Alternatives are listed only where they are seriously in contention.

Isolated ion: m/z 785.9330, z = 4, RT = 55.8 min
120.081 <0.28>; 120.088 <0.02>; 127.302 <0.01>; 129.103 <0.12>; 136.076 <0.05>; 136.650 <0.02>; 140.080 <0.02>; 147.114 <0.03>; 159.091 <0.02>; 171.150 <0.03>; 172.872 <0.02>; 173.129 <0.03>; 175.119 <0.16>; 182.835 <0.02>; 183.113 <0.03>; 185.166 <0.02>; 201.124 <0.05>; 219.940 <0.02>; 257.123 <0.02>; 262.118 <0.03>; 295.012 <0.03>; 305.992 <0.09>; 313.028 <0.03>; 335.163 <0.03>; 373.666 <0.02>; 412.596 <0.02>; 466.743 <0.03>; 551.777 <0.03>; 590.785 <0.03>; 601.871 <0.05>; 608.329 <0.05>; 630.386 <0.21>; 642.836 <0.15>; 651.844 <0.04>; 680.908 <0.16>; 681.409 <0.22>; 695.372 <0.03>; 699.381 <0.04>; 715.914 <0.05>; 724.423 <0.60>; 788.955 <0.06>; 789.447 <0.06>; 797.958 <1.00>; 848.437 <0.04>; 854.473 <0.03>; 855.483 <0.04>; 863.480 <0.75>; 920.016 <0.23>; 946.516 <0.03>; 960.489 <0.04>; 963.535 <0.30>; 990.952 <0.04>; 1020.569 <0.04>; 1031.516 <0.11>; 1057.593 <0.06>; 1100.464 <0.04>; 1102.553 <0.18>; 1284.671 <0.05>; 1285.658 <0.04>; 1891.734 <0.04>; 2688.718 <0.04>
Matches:
1. FNQDLDKVAAISLMFSTGSLIGPRYKLR (fairly confident)
Modified residues: none | Chemical formula: C142H230N38O40S | Theoretical neutral mass: 3139.6852 Da | Bonds covered: 13 of 27 | From protein: Lipase member H (LIPH, Q8WWY8) | Taxon: Homo sapiens | Observed mass: 3139.703 Da | Order taken from the database: F1-N2, Q3-V8, S19-L27
What each peak is: 797.958 [y14++]; 863.480 [y15++]; 724.423 [y13++]; 963.535 [y17++]; 120.081 [imm(F)]; 920.016 [y16++]; 681.409 [y12++ 13C]; 630.386 [y11++]; 1102.553 [b10]; 175.119 [y1]; 680.908 [y12++]; 642.836 [b12-H2O++]; 1031.516 [b9]; 788.955 [y14-H2O++]; 789.447 [y14-NH3++]; 201.124 [int(IS)]; 601.871 [y10++]; 1284.671 [b12-H2O]; 136.076 [imm(Y)]; 608.329 [b11++]; 715.914 [y13-NH3++]; 651.844 [b12++]; 1285.658 [b12-NH3]; 960.489 [b8]; 699.381 [b13-H2O++]; 854.473 [y15-H2O++]; 551.777 [b10++]; 173.129 [int(IS-CO)]; 183.113 [int(IS-H2O)]; 262.118 [b2]

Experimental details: Origin (species): Homo sapiens. Protease used: trypsin. Fragmentation by HCD.